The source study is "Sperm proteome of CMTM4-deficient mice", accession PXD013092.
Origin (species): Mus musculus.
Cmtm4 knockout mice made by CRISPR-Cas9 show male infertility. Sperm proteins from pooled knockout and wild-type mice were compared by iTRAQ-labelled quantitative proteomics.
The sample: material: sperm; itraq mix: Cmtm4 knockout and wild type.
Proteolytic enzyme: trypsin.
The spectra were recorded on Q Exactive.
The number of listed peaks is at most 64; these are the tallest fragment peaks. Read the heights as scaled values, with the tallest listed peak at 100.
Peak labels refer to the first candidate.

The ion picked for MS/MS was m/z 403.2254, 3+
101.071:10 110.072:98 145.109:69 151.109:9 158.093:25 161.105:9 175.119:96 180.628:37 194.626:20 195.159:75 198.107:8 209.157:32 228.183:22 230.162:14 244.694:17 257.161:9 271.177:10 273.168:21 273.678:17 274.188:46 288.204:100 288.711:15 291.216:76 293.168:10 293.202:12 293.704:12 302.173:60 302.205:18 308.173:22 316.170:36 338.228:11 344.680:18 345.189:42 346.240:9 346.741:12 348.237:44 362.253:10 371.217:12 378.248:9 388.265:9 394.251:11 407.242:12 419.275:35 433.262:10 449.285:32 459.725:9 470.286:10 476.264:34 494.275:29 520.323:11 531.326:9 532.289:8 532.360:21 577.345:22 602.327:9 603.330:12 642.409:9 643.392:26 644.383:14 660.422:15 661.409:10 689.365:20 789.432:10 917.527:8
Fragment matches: 110.072 -> imm H | 291.216 -> y1 | 145.109 -> cleaved tag | 274.188 -> y1-NH3 | 348.237 -> y2 | 316.170 -> b4²⁺ | 476.264 -> b3-H2O | 449.285 -> y3 | 494.275 -> b3 | 577.345 -> y5 | 308.173 -> b1 | 344.680 -> b5²⁺ | 407.242 -> b2 | 520.323 -> y4
Proposed sequence: (itraq4)-YVSHGATGK(itraq4)
Match probability: 99%
Mass error: -4.7 ppm | Cleavages seen: 8 of 8 | Protein match: Argininosuccinate synthase (Ass1, P16460) | Protein positions: 113-121 | Species: Mus musculus | Neutral mass: 1206.654 Da